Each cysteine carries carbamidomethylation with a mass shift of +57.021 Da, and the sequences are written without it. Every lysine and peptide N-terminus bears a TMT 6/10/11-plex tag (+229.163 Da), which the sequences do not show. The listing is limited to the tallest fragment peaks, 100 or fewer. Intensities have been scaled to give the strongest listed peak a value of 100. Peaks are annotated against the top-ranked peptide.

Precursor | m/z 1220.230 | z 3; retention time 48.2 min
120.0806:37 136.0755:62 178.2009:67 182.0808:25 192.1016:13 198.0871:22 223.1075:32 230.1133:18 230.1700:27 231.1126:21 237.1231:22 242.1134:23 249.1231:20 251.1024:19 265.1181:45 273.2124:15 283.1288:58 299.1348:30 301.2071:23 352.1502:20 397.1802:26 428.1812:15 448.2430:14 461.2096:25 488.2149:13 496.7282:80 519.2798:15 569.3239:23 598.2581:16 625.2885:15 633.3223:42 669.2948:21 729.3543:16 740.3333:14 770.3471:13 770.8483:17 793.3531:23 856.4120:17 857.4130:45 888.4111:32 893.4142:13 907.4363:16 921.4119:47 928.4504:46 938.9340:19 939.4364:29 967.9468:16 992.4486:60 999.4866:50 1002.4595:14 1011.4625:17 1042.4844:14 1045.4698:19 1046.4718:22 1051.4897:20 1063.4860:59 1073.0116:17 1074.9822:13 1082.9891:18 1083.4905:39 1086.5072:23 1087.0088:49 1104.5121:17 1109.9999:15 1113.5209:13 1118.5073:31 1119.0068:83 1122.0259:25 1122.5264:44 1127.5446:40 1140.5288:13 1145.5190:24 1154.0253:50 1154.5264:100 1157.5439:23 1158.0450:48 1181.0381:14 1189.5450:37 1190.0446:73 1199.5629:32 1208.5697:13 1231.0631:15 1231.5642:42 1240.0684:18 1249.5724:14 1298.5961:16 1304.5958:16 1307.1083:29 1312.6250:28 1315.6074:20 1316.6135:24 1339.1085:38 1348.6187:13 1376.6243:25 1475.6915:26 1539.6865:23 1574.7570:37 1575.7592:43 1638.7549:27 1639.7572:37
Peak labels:
  182.0808 y(1) +Y
  283.1288 y(2) +T
  1298.5961 y(25) 2+
  301.2071 b(1) +A
  448.2430 b(2) +M(ox)
  519.2798 b(3) +A
  633.3223 b(4) +N
  793.3531 b(5) +C
  921.4119 b(6) +Q
  992.4486 b(7) +A
  1063.4860 b(8) +A
  1376.6243 b(11) +QGQ
  1539.6865 b(12) +Y
  1638.7549 b(13) +V
  888.4111 b(14) 2+ +H
  938.9340 b(15) 2+ +T
  1082.9891 b(19) 2+
  1118.5073 b(20) 2+ +A
  1154.0253 b(21) 2+ +A
  1189.5450 b(22) 2+ +A
  1240.0684 b(23) 2+ +T
  265.1181 y(2)-H2O
  428.1812 y(3)-H2O
  1051.4897 y(21)-H2O 2+
  569.3239 b(4)-CH4SO
  729.3543 b(5)-CH4SO
  857.4130 b(6)-CH4SO
  928.4504 b(7)-CH4SO
  999.4866 b(8)-CH4SO
  1045.4698 b(8)-H2O
  1127.5446 b(9)-CH4SO
  1312.6250 b(11)-CH4SO
  1475.6915 b(12)-CH4SO
  1574.7570 b(13)-CH4SO
  1109.9999 b(20)-NH3 2+
  1145.5190 b(21)-NH3 2+
  1181.0381 b(22)-NH3 2+
  1231.0631 b(23)-H2O 2+
  1339.1085 b(25)-NH3 2+
  273.2124 a(1)
  893.4142 a(6)
  352.1502 internal SYT
  120.0806 F immonium
  136.0755 Y immonium
  230.1700 whole tag
  939.4364 b(15) 2+ isotope
  1046.4718 b(8)-H2O isotope
  1083.4905 b(19) 2+ isotope
  1154.5264 b(21) 2+ isotope
  1190.0446 b(22) 2+ isotope
  1231.5642 b(23)-H2O 2+ isotope
  1575.7592 b(13)-CH4SO isotope
  1639.7572 b(13) isotope
Putative peptide: AM(ox)ANCQAAQGQYVHTGSSGAAATQSLFTASYTY
Confidence: 99%
Formula: C153[13C]4H237N42[15N]O54S2; Matched intensity: 60%; Bonds covered: 20 of 32

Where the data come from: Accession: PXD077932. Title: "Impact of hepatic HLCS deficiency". The origin of the sample is Mus musculus. Experimental condition: run type: fraction series; material: liver; genotype: Hlcs floxed; time: 24 h fasted; tmt mix: eGFP-injected control and iCre-injected Hlcs liver knockout; fraction: 1. Protease used: trypsin. Mass spectrometer: Orbitrap Fusion Lumos. Fragmentation method: HCD.